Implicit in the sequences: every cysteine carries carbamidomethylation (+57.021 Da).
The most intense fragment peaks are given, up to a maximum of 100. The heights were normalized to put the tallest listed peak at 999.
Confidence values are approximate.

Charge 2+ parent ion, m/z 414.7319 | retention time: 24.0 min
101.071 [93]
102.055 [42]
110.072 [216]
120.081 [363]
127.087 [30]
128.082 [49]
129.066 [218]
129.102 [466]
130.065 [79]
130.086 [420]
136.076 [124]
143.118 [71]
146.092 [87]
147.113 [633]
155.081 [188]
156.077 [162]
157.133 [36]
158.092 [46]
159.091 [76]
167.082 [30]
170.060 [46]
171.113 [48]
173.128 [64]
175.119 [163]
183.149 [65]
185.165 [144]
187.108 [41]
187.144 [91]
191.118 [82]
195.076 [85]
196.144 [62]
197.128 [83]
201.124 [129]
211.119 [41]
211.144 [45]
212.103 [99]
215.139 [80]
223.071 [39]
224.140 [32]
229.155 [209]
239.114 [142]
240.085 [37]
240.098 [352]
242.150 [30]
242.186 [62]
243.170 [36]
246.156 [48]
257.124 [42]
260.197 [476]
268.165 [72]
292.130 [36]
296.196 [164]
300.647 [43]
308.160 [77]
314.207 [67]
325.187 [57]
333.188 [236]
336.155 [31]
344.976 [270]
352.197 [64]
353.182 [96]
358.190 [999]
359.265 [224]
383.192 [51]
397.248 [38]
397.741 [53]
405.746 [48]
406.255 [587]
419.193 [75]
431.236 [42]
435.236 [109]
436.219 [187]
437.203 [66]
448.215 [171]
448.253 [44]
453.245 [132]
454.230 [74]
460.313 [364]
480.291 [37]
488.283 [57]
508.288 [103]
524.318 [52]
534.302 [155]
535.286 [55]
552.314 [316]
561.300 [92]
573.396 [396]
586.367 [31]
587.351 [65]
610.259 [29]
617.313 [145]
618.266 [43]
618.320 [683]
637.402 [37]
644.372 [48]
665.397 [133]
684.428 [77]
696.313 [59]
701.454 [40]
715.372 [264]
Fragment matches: 175.119 (y(1) +R); 333.188 (y(3) +TG); 448.215 (y(4) +D); 561.300 (y(5) +I); 618.320 (y(6) +G); 715.372 (y(7) +P); 358.190 (y(7)++); 211.144 (b(2) +IP); 268.165 (b(3) +G); 158.092 (y(1)-NH3); 183.149 (a(2)); 383.192 (internal PGID)
Best candidate: IPGIDTGR
Conf.: 99%
Next best: none in contention
Mods: none
Intensity explained: 21%
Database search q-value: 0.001
Source protein: Conserved protein (Rv2694c, O07196)
Organism: Mycobacterium tuberculosis
Neutral mass: 827.449 Da
Residues whose order the peaks leave open: T6-G7

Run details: Species in the dataset: Homo sapiens and Mycobacterium tuberculosis H37Rv. The digesting enzyme was trypsin. Instrument = Q Exactive HF-X.